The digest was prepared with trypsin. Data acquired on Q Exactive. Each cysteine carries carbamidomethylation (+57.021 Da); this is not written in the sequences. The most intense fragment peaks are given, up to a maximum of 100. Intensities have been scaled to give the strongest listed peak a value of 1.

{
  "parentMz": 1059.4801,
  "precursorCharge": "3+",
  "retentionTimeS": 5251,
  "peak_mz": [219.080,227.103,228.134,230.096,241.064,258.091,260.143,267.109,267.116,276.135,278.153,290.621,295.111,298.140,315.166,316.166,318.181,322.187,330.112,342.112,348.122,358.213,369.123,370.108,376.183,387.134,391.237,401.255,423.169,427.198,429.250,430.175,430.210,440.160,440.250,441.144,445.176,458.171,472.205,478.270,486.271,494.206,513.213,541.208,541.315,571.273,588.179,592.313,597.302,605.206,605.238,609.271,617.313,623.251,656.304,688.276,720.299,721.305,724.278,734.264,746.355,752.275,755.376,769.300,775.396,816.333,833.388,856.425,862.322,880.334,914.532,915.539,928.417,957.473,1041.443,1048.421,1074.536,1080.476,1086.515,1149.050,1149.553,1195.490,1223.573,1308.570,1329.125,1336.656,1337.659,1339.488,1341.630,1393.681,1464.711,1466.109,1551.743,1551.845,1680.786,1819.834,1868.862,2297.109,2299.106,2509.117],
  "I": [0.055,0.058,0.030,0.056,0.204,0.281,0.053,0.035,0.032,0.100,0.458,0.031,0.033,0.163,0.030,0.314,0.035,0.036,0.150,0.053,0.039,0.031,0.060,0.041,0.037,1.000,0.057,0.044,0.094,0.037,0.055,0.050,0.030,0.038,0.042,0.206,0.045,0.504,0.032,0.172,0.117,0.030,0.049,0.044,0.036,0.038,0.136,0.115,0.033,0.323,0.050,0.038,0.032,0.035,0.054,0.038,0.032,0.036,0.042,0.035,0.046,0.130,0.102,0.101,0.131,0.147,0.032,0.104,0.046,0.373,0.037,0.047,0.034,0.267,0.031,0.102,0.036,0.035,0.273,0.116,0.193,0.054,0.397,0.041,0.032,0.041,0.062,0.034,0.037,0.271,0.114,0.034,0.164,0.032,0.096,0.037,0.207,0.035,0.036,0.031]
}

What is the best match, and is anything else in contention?
CPEAM[Oxidation]FQPAFLGMESAGIHETTYNSIMK (0.99)

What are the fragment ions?
219.080: internal AM[Oxidation] | 227.103: internal PE | 230.096: a2 | 258.091: b2 | 260.143: y2-H2O | 267.109: internal HE | 267.116: internal M[Oxidation]F-CO | 276.135: internal FQ | 278.153: y2 | 295.111: internal M[Oxidation]F | 298.140: internal PEA | 315.166: internal NSI | 316.166: internal PAF | 318.181: internal FLG | 330.112: internal EAM[Oxidation]-H2O | 348.122: internal EAM[Oxidation] | 369.123: b3-H2O | 387.134: b3 | 391.237: y3 | 423.169: internal M[Oxidation]FQ | 429.250: internal PAFL | 430.175: a4 | 440.160: b4-H2O | 445.176: internal PEAM[Oxidation] | 458.171: b4 | 478.270: y4 | 486.271: internal PAFLG | 494.206: internal AM[Oxidation]FQ | 541.208: b5-CH4SO | 592.313: y5 | 605.206: b5 | 617.313: internal PAFLGM | 688.276: b6-CH4SO | 720.299: internal PEAM[Oxidation]FQ | 724.278: a6 | 734.264: b6-H2O | 752.275: b6 | 755.376: y6 | 816.333: b7-CH4SO | 856.425: y7 | 862.322: b7-H2O | 880.334: b7 | 957.473: y8 | 1048.421: b9 | 1086.515: y9 | 1149.050: y21(2+) | 1149.553: y21(2+) M+1 | 1195.490: b10 | 1223.573: y10 | 1308.570: b11 | 1336.656: y11 | 1337.659: y11 M+1 | 1393.681: y12 | 1464.711: y13 | 1551.743: y14 | 1680.786: y15 | 1868.862: y17 | 2297.109: y21

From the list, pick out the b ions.
b2, b3, b4, b5, b6, b7, b9, b10 and b11.